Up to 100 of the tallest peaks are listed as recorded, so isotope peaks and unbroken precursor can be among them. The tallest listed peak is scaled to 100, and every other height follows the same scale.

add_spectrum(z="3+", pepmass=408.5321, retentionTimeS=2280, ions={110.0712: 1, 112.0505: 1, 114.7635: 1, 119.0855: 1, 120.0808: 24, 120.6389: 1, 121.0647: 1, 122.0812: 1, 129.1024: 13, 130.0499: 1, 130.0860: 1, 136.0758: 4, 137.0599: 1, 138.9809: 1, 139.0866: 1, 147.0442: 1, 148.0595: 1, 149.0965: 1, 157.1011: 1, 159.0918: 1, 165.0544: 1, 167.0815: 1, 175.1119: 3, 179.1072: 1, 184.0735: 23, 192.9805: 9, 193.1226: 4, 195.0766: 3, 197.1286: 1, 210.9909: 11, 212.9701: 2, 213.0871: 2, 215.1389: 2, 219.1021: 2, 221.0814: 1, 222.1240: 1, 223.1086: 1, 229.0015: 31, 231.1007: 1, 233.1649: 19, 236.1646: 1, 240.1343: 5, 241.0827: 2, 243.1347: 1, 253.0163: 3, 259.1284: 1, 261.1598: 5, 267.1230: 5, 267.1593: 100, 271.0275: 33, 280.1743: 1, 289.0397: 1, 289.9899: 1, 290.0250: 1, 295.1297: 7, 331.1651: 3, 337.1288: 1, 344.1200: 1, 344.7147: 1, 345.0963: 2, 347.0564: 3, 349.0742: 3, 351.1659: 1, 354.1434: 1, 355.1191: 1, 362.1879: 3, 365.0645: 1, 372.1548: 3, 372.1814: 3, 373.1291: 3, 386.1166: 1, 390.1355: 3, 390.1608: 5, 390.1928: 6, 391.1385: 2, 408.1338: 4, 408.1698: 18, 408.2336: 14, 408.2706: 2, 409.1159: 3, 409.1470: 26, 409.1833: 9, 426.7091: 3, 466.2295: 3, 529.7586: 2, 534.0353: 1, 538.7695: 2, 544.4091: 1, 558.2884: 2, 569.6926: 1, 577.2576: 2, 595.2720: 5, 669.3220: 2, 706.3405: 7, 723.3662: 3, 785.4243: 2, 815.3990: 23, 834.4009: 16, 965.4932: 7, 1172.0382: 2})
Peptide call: EELEKEKDGF
Estimated confidence: firm
Runners-up: none in contention
Calculated monoisotopic mass: 1222.5717 Da
Intensity explained: 15%
Backbone bonds with an ion: 7 of 9
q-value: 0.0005
Organism: Homo sapiens
Observed mass: 1222.574 Da
Fragment matches:
* 223.11 = y2+
* 466.23 = y4+
* 595.27 = y5+
* 723.37 = y6+
* 362.19 = y6++
* 426.71 = y7++
* 965.49 = y8+
* 372.18 = b3+
* 529.76 = b9++
* 577.26 = y5-H2O+
* 706.34 = y6-NH3+
* 834.40 = y7-H2O+
* 538.77 = y9-H2O++
* 241.08 = b2-H2O+
* 231.10 = a2+
* 120.08 = imm(F)

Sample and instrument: Sample from Homo sapiens. The sample: material: primary tumor tissue (sigmoid colon); clinical group: colon adenocarcinoma; extract: HLA class I peptides (W6/32 immunoprecipitation). Sample preparation did not include digestion with a protease. Analysis was carried out on Orbitrap Ascend.